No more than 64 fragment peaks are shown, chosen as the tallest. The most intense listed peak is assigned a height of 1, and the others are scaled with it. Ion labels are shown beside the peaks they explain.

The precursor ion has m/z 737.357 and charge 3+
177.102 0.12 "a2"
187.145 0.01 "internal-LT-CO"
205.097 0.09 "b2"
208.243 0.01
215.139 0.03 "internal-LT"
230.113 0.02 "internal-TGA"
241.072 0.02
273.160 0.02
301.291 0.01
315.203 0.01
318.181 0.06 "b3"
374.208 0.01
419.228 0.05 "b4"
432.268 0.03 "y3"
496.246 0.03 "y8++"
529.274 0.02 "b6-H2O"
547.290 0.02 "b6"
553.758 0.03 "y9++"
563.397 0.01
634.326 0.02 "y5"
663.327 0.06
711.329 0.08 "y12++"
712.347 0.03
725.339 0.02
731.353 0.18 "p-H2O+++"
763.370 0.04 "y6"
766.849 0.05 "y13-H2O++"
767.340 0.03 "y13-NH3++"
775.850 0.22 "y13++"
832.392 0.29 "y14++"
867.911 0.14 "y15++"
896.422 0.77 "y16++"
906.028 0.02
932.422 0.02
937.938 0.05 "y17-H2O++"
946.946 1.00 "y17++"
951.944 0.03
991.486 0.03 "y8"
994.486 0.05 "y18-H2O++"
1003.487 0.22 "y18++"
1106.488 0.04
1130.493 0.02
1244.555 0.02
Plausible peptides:
1) GFLTGAIQ(+0.98)SIDDLDESDTRR (very strong, 99%)
Modified residues: deamidation on Q8 | Elemental formula: C92H148N26O37 | Matched intensity: 91% | Bond coverage: 12 of 19 | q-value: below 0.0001 | Species: Ferrimicrobium acidiphilum | Order not shown by the fragments: G1-F2, S9-D11, L13-D14, S16-D17, T18-R20

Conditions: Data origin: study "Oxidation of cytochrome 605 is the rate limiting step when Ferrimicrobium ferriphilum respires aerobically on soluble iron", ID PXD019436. Sample origin: Ferrimicrobium acidiphilum DSM 19497. Sample conditions: strain: DSM 19497; material: cells. Protease for the digest: trypsin. Mass spectrometer Orbitrap Fusion, fragmentation HCD.